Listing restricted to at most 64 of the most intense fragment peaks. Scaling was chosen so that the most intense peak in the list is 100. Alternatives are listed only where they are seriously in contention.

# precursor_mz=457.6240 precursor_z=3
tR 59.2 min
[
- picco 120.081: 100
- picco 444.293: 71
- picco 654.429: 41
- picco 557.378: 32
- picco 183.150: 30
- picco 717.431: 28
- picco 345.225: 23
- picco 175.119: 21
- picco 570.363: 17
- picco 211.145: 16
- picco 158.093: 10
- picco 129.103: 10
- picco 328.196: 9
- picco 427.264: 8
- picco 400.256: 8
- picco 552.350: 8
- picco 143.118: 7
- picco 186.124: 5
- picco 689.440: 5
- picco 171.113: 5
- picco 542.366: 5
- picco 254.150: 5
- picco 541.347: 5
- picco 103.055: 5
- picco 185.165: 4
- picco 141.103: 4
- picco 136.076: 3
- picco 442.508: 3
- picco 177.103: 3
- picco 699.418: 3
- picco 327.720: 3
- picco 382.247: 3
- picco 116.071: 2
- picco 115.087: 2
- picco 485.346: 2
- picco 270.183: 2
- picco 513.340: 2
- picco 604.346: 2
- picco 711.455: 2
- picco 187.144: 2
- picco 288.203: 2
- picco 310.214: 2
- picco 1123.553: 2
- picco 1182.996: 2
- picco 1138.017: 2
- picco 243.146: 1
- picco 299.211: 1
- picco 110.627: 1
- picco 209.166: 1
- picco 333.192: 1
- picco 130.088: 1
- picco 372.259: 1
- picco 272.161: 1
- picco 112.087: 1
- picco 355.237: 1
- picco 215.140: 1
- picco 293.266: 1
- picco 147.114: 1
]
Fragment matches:
175.119,y1 +R
288.203,y2 +I
345.225,y3 +G
444.293,y4 +V
557.378,y5 +I
654.429,y6 +P
327.720,y6 2+
186.124,b2 +KG
400.256,b4 +TL
513.340,b5 +I
570.363,b6 +G
717.431,b7 +F
158.093,y1-NH3
328.196,y3-NH3
427.264,y4-NH3
382.247,b4-H2O
552.350,b6-H2O
699.418,b7-H2O
372.259,a4
485.346,a5
542.366,a6
689.440,a7
143.118,int. IG-CO
171.113,int. IG
183.150,int. PI-CO
187.144,int. TL-CO
211.145,int. PI
215.140,int. TL
254.150,int. GTL-H2O
270.183,int. IVG
272.161,int. GTL
310.214,int. PIV
112.087,Imm-R-NH3
120.081,Imm-F
Candidates:
#1 KGTLIGFPIVGIR, 99%
PTMs: none
Monoisotopic mass: 1369.8446 Da
Error: +4.1 ppm
Matched intensity: 89%
Backbone bonds with an ion: 10 of 12
From protein: Elongation factor G (fusA, A0A0B7GY56)
Protein positions: 547-559
Observed mass: 1369.850 Da
Order not fixed by the main ion series: K1-G2, T3-L4

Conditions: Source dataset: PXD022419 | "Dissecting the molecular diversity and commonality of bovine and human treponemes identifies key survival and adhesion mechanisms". Proteins were digested with trypsin. The mass spectrometer used for acquisition was Q Exactive.